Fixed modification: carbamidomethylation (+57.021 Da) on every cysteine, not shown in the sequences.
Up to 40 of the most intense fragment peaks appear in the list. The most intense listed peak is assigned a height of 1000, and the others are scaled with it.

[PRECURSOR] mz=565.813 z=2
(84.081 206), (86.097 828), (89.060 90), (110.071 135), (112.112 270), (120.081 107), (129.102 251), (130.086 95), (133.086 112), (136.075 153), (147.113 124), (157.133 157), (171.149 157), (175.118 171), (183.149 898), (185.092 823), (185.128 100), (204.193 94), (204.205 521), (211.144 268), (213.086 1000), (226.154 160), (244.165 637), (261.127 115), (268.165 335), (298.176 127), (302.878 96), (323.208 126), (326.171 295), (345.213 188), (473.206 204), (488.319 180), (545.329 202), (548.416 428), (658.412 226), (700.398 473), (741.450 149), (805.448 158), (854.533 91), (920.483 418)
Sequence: [Delta:H(2)C(2)]-DALM[Oxidation]ISLTPK
Conf.: good
PTMs: an acetaldehyde adduct on the N-terminus and oxidation on M4
Matched intensity: 55%
Bond coverage: 7 of 9
Measured neutral mass: 1129.611 Da
Peak annotations: 147.113 y(1) | 244.165 y(2) | 345.213 y(3) | 545.329 y(5) | 658.412 y(6) | 805.448 y(7) | 213.086 b(2) | 326.171 b(3) | 473.206 b(4) | 129.102 y(1)-H2O | 130.086 y(1)-NH3 | 226.154 y(2)-H2O | 741.450 y(7)-CH4SO | 854.533 y(8)-CH4SO | 185.092 a(2) | 298.176 a(3) | 157.133 internal-AL-CO | 185.128 internal-AL | 261.127 internal-LM[Oxidation] | 84.081 Imm-K-NH3 | 86.097 Imm-L/I

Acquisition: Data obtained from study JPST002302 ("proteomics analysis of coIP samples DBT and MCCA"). This sample is of Mus musculus origin. The sample: treatment: IgG control pull-down. Digestion enzyme: trypsin. Instrument: Q Exactive, HCD.